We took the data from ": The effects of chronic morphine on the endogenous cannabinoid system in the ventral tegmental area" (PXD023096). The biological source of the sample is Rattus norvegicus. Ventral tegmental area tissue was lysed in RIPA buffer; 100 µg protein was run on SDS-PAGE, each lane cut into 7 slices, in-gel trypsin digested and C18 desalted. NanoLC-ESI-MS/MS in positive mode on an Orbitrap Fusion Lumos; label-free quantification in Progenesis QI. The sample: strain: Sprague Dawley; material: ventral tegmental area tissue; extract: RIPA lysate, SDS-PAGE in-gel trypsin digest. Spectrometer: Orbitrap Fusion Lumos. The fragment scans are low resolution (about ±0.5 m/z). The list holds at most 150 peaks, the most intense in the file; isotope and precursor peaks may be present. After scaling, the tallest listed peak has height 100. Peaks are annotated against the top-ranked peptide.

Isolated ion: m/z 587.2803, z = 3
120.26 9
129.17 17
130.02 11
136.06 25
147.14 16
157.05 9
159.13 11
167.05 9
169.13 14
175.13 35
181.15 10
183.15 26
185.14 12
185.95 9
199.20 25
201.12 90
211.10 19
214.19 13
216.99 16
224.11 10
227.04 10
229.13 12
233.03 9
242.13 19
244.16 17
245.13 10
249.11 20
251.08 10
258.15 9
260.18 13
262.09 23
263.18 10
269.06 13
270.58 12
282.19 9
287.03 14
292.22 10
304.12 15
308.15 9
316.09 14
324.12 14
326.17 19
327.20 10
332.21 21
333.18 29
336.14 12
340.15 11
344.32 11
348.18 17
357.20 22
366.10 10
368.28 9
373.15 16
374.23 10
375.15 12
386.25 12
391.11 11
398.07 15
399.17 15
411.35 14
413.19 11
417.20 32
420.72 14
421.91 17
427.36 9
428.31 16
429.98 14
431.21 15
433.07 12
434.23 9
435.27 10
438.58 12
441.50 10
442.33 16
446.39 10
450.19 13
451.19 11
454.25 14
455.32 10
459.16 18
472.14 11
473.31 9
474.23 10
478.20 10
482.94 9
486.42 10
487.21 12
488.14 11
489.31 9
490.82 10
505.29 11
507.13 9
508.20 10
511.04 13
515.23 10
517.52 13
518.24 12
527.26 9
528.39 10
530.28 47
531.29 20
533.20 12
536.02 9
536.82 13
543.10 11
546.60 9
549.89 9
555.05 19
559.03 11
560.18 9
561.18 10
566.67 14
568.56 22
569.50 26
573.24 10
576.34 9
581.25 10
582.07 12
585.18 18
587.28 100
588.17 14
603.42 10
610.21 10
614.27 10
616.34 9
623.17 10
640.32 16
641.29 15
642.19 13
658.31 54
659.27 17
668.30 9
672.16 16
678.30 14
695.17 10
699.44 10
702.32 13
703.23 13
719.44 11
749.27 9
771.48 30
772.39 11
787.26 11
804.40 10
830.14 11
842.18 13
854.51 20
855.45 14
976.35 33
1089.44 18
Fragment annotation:
  175.13 y1 +R
  304.12 y2 +E
  417.20 y3 +L
  530.28 y4 +L
  658.31 y5 +Q
  771.48 y6 +L
  262.09 b2 +M(ox)N
  333.18 b3 +A
  348.18 b7++
  531.29 y4 isotope
  659.27 y5 isotope
  772.39 y6 isotope
Assignment: M(ox)NAFSGAM(ox)M(ox)LQLLER, probability 99%
Formula: C73H122N20O24S3
Error: +5.0 ppm
Backbone bonds with an ion: 9 of 14
Protein: Ethylmalonyl-CoA decarboxylase (Echdc1, Q6AYG5)
Position in protein: 67-81
Residues whose order the peaks leave open: M1-N2, F4-A7